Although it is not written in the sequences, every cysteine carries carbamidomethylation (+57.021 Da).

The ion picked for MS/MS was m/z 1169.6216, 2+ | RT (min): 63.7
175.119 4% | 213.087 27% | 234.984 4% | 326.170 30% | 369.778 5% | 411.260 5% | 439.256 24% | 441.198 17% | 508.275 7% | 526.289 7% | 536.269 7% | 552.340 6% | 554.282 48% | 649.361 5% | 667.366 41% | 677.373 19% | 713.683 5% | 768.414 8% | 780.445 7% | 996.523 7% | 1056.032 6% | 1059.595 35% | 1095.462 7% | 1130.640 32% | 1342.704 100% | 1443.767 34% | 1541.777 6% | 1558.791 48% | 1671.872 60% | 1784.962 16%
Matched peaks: y1+ +R = 175.12; y6+ = 677.37; y10+ = 1059.60; y11+ +A = 1130.64; y13+ +PD = 1342.70; y14+ +T = 1443.77; y15+ +D = 1558.79; y16+ +L = 1671.87; y17+ +I = 1784.96; b3+ +DLP = 326.17; b4+ +D = 441.20; b5+ +L = 554.28; b6+ +I = 667.37; b7+ +L = 780.45; b9+ +DT = 996.52; b5-H2O+ = 536.27; b6-H2O+ = 649.36; a5+ = 526.29; PD internal = 213.09; LPDL internal = 439.26; PDLIL internal = 552.34
Proposed peptides:
1. DLPDLILDTPDAPTALGNFLAR, 0.95
PTMs: none; Formula: C105H168N26O34; Theoretical neutral mass: 2337.2216 Da; Explained intensity: 92%; Cleavages seen: 11 of 21; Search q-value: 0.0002

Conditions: Experimental condition: material: salivary glands (mature females); extract: soluble protein, trypsin digest. Protease for the digest: trypsin. Acquisition was done on Q Exactive Plus.